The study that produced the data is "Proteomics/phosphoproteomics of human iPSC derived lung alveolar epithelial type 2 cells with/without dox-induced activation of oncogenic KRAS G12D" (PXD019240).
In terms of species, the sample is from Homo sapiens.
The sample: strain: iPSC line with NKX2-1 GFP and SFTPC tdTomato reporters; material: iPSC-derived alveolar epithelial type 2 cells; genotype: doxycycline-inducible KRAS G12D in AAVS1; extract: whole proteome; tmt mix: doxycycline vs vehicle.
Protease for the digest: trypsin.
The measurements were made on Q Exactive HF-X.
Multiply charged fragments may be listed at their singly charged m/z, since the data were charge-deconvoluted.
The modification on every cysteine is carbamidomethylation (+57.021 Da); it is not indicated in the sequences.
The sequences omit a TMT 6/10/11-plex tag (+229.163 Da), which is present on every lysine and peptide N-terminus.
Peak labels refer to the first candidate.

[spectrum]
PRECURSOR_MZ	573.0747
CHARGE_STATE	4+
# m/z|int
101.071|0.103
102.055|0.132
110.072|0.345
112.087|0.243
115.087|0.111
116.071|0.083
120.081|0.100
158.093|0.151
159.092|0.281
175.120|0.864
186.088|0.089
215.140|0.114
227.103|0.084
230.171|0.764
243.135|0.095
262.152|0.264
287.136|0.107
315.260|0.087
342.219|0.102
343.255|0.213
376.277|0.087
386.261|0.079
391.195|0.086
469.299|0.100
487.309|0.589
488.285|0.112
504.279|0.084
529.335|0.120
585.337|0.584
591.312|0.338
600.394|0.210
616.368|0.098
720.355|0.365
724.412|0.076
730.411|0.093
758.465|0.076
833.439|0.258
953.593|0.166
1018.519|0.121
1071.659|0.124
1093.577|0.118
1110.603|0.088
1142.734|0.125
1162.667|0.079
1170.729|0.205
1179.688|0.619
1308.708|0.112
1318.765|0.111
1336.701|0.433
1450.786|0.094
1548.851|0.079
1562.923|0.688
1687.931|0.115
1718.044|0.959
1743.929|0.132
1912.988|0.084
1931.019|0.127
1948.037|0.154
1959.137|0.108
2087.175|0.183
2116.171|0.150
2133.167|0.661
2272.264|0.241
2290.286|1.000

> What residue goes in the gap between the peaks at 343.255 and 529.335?
Gap of 186.080 observed, consistent with residue mass 186.079 for tryptophan (W).

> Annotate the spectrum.
| m/z | ion |
|---|---|
| 175.120 | y1 +R |
| 488.285 | y4 +ALE |
| 585.337 | y5 +P |
| 953.593 | y8 +LVR |
| 1179.688 | y10 +PE |
| 343.255 | b1 +L |
| 529.335 | b2 +W |
| 616.368 | b3 +S |
| 730.411 | b4 +N |
| 1110.603 | b7 +SHR |
| 1336.701 | b9 +PE |
| 1548.851 | b11 +LV |
| 158.093 | y1-NH3 |
| 287.136 | y2-NH3 |
| 724.412 | y6-NH3 |
| 1162.667 | y10-NH3 |
| 1318.765 | y11-NH3 |
| 1743.929 | y15-NH3 |
| 1093.577 | b7-NH3 |
| 1687.931 | b12-NH3 |
| 315.260 | a1 |
| 1308.708 | a9 |
| 102.055 | imm. E |
| 110.072 | imm. H |
| 112.087 | imm. R-NH3 |
| 159.092 | imm. W |
| 230.171 | intact tag |

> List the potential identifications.
LWSNSHRPELVRPALER, high, 99%